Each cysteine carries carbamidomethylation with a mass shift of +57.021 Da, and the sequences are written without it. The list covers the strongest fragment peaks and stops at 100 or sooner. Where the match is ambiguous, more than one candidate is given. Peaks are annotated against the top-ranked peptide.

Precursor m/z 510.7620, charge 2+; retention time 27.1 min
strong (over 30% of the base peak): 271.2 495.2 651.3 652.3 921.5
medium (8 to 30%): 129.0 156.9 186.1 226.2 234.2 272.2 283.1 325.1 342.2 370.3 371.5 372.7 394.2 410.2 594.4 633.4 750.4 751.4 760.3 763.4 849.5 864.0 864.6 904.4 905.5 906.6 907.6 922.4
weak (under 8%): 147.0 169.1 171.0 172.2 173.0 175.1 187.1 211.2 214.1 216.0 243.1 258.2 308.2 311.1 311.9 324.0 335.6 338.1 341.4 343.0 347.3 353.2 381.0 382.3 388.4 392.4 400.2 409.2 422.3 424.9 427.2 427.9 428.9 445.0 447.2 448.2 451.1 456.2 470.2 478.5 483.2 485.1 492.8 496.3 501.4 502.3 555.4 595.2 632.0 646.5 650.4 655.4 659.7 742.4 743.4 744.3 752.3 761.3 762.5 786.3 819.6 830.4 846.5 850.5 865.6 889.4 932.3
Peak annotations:
m/z 234.2: y(2)
m/z 394.2: y(3)
m/z 495.2: y(4)
m/z 594.4: y(5)
m/z 651.3: y(6)
m/z 750.4: y(7)
m/z 921.5: y(9)
m/z 271.2: b(3)
m/z 370.3: b(4)
m/z 427.2: b(5)
m/z 633.4: y(6)-H2O
m/z 904.4: y(9)-NH3
m/z 353.2: b(4)-NH3
m/z 409.2: b(5)-H2O
m/z 410.2: b(5)-NH3
m/z 243.1: a(3)
m/z 342.2: a(4)
m/z 129.0: a(2) or y(1)-H2O
m/z 496.3: y(4) M+1
m/z 595.2: y(5) M+1
m/z 652.3: y(6) M+1
m/z 751.4: y(7) M+1
m/z 905.5: y(9)-NH3 M+1
m/z 922.4: y(9) M+1
Assignment: VGNVGVTCSK
Estimated confidence: 99%
Modifications: only the fixed ones
Chemical formula: C41H73N13O15S
Monoisotopic mass: 1019.5070 Da
Matched intensity: 50%
Bond coverage: 7 of 9
Measured neutral mass: 1019.509 Da
Stretches of unproven order: G2-N3, S9-K10

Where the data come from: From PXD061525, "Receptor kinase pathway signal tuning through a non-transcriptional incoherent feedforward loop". Sample origin: Arabidopsis thaliana. Sample details: treatment: CLE45 peptide; material: roots; dose: 20 nM; time: 3 h treatment; extract: anti-GFP immunoprecipitate, gel lane 15-250 kDa. Digestion: trypsin. For these measurements the instrument was Orbitrap Fusion. Expect fragment mass errors of up to 0.5 m/z.